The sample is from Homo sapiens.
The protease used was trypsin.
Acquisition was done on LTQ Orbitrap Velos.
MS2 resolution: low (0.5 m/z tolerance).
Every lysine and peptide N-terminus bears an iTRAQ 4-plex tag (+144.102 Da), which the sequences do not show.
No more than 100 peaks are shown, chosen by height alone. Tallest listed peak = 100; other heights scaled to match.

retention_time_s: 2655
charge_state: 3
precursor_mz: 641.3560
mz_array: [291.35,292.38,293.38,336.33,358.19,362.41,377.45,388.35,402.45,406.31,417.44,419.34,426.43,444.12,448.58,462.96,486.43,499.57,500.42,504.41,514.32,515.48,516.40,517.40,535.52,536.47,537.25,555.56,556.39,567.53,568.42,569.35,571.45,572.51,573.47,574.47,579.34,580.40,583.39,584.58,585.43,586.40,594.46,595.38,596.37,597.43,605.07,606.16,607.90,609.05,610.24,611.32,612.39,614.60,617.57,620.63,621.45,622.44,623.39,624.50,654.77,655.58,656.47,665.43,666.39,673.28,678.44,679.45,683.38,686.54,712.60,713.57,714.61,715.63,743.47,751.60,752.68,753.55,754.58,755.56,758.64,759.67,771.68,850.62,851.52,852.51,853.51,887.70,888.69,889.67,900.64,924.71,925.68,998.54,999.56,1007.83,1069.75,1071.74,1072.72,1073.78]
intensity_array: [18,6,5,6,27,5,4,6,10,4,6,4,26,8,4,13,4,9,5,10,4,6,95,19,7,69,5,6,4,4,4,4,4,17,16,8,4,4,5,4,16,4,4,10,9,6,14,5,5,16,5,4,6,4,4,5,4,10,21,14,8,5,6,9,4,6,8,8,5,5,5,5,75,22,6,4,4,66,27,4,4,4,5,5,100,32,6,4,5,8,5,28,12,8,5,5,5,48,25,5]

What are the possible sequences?
SKPIPIM[Oxidation]PAS[Phospho]PQK (99%)

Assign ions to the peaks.
y1 at 291.35, y2 at 419.34, y6++ at 426.43, b6++ at 462.96, b2-H2O at 486.43, b2 at 504.41, y3 at 516.40, y3 isotope at 517.40, b7++ at 536.47, y9++ at 605.07, precursor-H3PO4+++ at 609.05, y5-H3PO4 at 656.47, y4-H2O at 665.43, y4 at 683.38, b4 at 714.61, b4 isotope at 715.63, y6-H3PO4 at 753.55, y6 at 851.52, y6 isotope at 852.51, b6 at 924.71, b6 isotope at 925.68, y7 at 998.54, y7 isotope at 999.56, b7 at 1071.74, b7 isotope at 1072.72

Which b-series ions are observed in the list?
b2, b4, b6 and b7.

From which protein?
Dynamin-1-like protein (DNM1L, O00429), residues 607 to 619.

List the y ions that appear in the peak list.
y1, y2, y3, y4, y6, y7 and y9.

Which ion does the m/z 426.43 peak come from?
At m/z 426.43: y6++, corresponding to the last 6 residues (PASPQK), charge 2+.